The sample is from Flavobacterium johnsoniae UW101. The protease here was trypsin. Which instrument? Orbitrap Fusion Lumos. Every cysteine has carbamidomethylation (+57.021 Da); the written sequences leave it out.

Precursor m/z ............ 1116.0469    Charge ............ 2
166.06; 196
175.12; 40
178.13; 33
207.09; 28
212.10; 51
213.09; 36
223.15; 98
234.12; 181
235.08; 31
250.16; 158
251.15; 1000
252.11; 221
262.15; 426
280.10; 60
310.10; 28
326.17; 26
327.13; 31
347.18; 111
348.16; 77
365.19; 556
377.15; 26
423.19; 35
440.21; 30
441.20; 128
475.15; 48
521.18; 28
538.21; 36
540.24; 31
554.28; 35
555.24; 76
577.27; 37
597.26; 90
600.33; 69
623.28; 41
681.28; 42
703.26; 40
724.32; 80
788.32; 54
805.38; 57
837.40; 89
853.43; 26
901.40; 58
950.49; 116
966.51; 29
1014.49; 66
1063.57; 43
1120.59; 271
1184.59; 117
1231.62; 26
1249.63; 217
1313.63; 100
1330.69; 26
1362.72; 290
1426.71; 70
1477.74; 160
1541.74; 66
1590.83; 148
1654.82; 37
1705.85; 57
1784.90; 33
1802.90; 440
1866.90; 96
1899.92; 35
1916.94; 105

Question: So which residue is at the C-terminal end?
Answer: Arginine, i.e. R.

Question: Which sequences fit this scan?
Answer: IHNPDLDIEGLLLTM(+15.99)YDSR, almost certain

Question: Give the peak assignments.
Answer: 175.12 y1, 262.15 y2, 540.24 y4, 788.32 y6, 901.40 y7, 1014.49 y8, 1184.59 y10, 1313.63 y11, 1426.71 y12, 1541.74 y13, 1654.82 y14, 1866.90 y16, 251.15 b2, 365.19 b3, 577.27 b5, 805.38 b7, 1330.69 b12, 623.28 y5-64, 724.32 y6-64, 837.40 y7-64, 950.49 y8-64, 1063.57 y9-64, 1120.59 y10-64, 1249.63 y11-64, 1362.72 y12-64, 1477.74 y13-64, 1590.83 y14-64, 1705.85 y15-64, 1802.90 y16-64, 1916.94 y17-64, 347.18 b3-18, 348.16 b3-17, 223.15 a2, 212.10 NP internal, 213.09 PD internal, 252.11 HN internal, 326.17 PDL internal, 327.13 NPD internal, 440.21 NPDL internal, 441.20 PDLD internal, 554.28 PDLDI internal

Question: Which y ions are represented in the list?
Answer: y1, y2, y4, y6, y7, y8, y10, y11, y12, y13, y14 and y16.

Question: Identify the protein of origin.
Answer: Cobyrinic acid a,c-diamide synthase (Fjoh_0202, A5FNH7), residues 171 to 189.